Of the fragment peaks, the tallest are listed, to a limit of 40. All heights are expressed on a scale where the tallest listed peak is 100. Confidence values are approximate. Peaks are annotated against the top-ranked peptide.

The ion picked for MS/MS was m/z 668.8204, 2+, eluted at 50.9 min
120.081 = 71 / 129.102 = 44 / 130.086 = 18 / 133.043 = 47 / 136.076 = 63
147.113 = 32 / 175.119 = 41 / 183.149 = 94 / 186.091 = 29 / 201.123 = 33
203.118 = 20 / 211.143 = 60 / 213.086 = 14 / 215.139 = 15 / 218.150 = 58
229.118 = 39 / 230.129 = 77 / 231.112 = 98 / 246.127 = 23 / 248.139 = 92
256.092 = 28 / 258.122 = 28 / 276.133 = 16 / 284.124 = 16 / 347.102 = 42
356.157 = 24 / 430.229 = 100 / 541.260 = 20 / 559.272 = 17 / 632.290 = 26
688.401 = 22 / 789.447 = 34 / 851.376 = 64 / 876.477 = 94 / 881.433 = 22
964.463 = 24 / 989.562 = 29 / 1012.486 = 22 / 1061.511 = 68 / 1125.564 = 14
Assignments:
120.081,immonium F
129.102,y1-18
130.086,y1-17
136.076,immonium Y
147.113,y1
183.149,internal PL-28
201.123,y2-17
211.143,internal PL
213.086,internal PD
218.150,y2
248.139,a2
258.122,b2-18
276.133,b2
284.124,internal PDA
356.157,b3-17
430.229,y4
541.260,y5-18
559.272,y5
632.290,internal PLYEE
851.376,y7
964.463,y8
1061.511,y9
Match: QFPLYEEPDAK 99%
Modified residues: none
Intensity explained: 59%
Protein: A-kinase anchor protein 8 (Akap8, Q9DBR0)
Species: Mus musculus

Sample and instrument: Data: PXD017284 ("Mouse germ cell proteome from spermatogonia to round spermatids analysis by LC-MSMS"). This one is from Mus musculus. Recorded for this sample: material: male germ cells; time: round spermatids; fraction: fraction 1. Enzyme: trypsin. Recorded with HCD fragmentation (instrument: Q Exactive HF).